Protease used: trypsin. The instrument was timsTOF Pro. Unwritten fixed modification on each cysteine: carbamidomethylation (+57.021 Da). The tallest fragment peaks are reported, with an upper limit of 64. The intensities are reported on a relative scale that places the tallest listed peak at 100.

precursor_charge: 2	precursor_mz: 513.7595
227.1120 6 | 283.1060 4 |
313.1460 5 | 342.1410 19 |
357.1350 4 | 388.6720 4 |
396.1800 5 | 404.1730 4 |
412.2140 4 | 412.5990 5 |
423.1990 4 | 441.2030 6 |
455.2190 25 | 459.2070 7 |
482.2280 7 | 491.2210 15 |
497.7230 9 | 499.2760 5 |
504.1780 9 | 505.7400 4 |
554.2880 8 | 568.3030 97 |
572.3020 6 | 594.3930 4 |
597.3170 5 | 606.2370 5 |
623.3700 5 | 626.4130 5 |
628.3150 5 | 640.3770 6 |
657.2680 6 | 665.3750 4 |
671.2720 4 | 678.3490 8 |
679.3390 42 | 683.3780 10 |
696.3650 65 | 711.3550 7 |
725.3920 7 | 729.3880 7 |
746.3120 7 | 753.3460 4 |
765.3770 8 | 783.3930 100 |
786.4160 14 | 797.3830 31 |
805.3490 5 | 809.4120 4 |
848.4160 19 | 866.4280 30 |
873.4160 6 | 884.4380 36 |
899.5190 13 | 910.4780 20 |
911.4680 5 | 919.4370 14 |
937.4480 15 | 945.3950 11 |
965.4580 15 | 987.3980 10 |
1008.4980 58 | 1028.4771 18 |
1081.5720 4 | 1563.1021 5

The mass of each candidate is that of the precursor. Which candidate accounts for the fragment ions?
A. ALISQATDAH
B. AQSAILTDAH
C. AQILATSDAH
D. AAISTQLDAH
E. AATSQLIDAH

Chosen: E (AATSQLIDAH).

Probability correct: 99%
Peak labels: y2 (227.11), b4-H2O (313.15), y3 (342.14), b5-H2O (441.20), y4 (455.22), b5 (459.21), b6-H2O (554.29), y5 (568.30), b6 (572.30), y6-H2O (678.35), y6-NH3 (679.34), y6 (696.37), y7-H2O (765.38), y7 (783.39), y8-H2O (866.43), y8 (884.44), y9-H2O (937.45)